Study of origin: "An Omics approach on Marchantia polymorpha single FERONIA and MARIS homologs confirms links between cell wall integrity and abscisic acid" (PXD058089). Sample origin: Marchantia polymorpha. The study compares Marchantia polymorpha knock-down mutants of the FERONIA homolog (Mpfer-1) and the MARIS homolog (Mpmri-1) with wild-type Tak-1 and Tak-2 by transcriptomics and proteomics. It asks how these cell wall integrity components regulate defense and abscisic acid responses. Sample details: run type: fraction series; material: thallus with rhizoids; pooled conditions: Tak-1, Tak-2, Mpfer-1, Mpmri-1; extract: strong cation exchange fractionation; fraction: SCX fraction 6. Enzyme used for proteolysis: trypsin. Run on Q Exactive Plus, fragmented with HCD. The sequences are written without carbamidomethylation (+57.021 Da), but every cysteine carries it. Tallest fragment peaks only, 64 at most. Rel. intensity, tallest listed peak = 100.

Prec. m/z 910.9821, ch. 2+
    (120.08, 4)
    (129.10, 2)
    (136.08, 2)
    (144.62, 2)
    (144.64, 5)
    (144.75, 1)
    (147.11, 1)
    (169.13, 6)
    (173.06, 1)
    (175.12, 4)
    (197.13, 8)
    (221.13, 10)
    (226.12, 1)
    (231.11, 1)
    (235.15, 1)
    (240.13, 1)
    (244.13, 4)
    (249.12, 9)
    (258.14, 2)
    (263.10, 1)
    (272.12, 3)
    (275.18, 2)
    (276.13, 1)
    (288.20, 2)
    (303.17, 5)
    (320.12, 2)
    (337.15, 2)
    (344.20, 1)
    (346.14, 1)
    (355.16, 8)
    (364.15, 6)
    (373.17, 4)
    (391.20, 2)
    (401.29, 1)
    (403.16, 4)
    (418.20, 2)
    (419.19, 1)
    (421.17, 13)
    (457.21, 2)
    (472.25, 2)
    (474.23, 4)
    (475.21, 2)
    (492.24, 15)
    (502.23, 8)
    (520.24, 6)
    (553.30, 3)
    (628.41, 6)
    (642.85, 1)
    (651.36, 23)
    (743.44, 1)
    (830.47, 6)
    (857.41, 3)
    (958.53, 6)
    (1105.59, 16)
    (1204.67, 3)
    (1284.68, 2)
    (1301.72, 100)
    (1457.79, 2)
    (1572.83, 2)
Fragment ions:
120.08	F immonium
169.13	int. VP-CO
173.06	int. DG
175.12	y1
197.13	int. VP
221.13	a2
231.11	b2-H2O
249.12	b2
263.10	int. FD
272.12	int. DGV
276.13	int. FQ
288.20	y2
320.12	int. FDG
344.20	int. PVF
346.14	b3-H2O
364.15	b3
401.29	y3
403.16	b4-H2O
421.17	b4
472.25	int. PVFQ
492.24	a5
502.23	b5-H2O
520.24	b5
553.30	y9++
628.41	y5
642.85	y11-NH3++
651.36	y11++
743.44	y6
830.47	y7
958.53	y8
1105.59	y9
1204.67	y10
1284.68	y11-NH3
1301.72	y11
1457.79	y13
1572.83	y14
Top candidate: TFDGVPVFQSDNLILR
Reliability: secure, 99%
Modifications: none
Chemical formula: C83H129N21O25
Share of listed intensity explained: 82%
Cleavages seen: 13 of 15
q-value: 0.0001
Source protein: Protein TIC 22, chloroplastic (Mp_4g00880, A0AAF6B503)
Position in protein: 243-258
Observed mass: 1819.950 Da